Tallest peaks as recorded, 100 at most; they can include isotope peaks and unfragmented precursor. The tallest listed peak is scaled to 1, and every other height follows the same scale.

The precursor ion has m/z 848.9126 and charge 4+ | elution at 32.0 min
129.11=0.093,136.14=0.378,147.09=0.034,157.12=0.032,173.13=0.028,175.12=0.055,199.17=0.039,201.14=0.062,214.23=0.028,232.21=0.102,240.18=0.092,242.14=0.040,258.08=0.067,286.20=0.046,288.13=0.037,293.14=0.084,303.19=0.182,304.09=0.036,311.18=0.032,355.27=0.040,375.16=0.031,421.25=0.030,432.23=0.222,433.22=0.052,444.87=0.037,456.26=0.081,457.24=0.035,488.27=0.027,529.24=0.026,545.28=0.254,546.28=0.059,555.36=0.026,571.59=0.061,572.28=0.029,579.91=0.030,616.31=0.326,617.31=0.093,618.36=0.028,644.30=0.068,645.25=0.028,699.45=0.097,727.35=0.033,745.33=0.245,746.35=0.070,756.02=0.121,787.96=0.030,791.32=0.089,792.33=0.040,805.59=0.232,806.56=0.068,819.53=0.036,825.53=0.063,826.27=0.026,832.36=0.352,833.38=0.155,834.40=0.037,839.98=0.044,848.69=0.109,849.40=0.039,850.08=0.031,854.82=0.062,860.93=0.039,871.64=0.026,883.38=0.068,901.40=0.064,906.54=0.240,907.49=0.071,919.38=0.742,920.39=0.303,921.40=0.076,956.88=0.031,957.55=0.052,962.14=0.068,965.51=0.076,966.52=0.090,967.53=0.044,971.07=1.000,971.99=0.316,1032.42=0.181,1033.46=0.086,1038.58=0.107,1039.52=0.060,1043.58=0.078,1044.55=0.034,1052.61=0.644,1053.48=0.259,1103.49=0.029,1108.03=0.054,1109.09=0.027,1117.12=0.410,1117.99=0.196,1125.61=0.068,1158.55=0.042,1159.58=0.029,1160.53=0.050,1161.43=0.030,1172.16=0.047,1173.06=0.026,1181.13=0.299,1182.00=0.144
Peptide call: KATVEDFPLC[+57.0215]VHLVSDEYEQLSSEALEAGR
Reliability: very high
Mods: carbamidomethylation on C10
Formula: C147H230N38O52S
Annotated peaks: [(175.12, "y1"), (232.21, "y2"), (303.19, "y3"), (432.23, "y4"), (545.28, "y5"), (616.31, "y6"), (745.33, "y7"), (832.36, "y8"), (919.38, "y9"), (1032.42, "y10"), (1160.53, "y11"), (529.24, "b5"), (644.30, "b6"), (699.45, "b12^2"), (756.02, "b13^2"), (805.59, "b14^2"), (906.54, "b16^2"), (971.07, "b17^2"), (1052.61, "b18^2"), (1117.12, "b19^2"), (1181.13, "b20^2"), (157.12, "y1-H2O"), (901.40, "y9-H2O"), (791.32, "b7 or y14^2"), (136.14, "Y immonium"), (433.22, "y4 13C"), (546.28, "y5 13C"), (617.31, "y6 13C"), (645.25, "b6 13C"), (746.35, "y7 13C"), (833.38, "y8 13C"), (920.39, "y9 13C"), (1033.46, "y10 13C")]

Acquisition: The study covers Drosophila melanogaster and Homo sapiens. The sample: strain: S2. The proteins were cleaved with trypsin. The instrument was Orbitrap Fusion. Fragments were measured at unit resolution, so match them within 0.5 m/z.